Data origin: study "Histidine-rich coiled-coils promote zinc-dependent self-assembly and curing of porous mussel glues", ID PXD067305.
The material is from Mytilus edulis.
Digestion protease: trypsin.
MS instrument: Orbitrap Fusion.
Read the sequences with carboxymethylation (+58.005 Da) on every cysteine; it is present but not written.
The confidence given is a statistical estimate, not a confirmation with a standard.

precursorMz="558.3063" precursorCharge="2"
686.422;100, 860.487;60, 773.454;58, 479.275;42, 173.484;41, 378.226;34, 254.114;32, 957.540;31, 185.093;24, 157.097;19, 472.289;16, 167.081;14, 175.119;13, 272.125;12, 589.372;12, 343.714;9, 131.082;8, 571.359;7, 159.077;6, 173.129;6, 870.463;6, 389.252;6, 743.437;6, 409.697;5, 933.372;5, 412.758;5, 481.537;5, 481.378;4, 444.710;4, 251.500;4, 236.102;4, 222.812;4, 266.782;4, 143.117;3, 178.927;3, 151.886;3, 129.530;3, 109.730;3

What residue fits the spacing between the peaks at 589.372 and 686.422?
Taking the difference yields 97.050, in agreement with proline (P), residue mass 97.053.

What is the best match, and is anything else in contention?
#1 ASPSSPSLTIR	99%

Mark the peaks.
686.422 (y_6) | 860.487 (y_8) | 773.454 (y_7) | 479.275 (y_9^2) | 378.226 (y_7-H2O^2) | 254.114 (SPS-H2O internal) | 957.540 (y_9) | 185.093 (SP internal) | 157.097 (SP-CO internal) | 167.081 (SP-H2O internal) | 175.119 (y_1) | 272.125 (SPS internal) | 589.372 (y_5) | 343.714 (y_6^2) | 131.082 (a_2) | 571.359 (y_5-H2O) | 159.077 (b_2) | 389.252 (y_3)

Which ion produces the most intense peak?
You are looking at y_6 at m/z 686.422, which corresponds to the last 6 residues (PSLTIR), charge 1+.

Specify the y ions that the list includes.
y1, y3, y5, y6, y7, y8 and y9.

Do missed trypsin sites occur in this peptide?
None were missed.